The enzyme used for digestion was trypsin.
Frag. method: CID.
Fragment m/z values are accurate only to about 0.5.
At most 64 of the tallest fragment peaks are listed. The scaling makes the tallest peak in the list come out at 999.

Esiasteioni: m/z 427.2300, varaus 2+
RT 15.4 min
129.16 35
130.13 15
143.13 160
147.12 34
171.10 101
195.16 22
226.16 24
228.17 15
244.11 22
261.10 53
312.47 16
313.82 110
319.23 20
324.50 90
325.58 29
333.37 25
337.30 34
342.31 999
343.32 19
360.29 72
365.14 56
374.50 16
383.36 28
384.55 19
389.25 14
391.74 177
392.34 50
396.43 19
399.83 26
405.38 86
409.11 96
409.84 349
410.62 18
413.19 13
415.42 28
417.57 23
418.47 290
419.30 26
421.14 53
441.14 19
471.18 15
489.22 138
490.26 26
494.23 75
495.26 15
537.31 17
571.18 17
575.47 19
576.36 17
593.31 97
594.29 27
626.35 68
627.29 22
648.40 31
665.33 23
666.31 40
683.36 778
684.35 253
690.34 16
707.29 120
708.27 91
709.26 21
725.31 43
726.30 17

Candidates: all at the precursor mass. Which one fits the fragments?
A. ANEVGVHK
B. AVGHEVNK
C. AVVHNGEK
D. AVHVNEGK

B, AVGHEVNK.

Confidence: 99%
Peak identities:
ion	m/z
y1-H2O	129.16
a2	143.13
y1	147.12
b2	171.10
y2-NH3	244.11
y2	261.10
y5^2+	313.82
y6^2+ or y3-H2O	342.31
y3	360.29
b4	365.14
y7^2+	391.74
precursor-H2O^2+	418.47
y4	489.22
y4 M+1	490.26
b5	494.23
b5 M+1	495.26
b6	593.31
b6 M+1	594.29
y5	626.35
y5 M+1	627.29
y6-H2O	665.33
y6-NH3	666.31
y6	683.36
y6 M+1	684.35
b7	707.29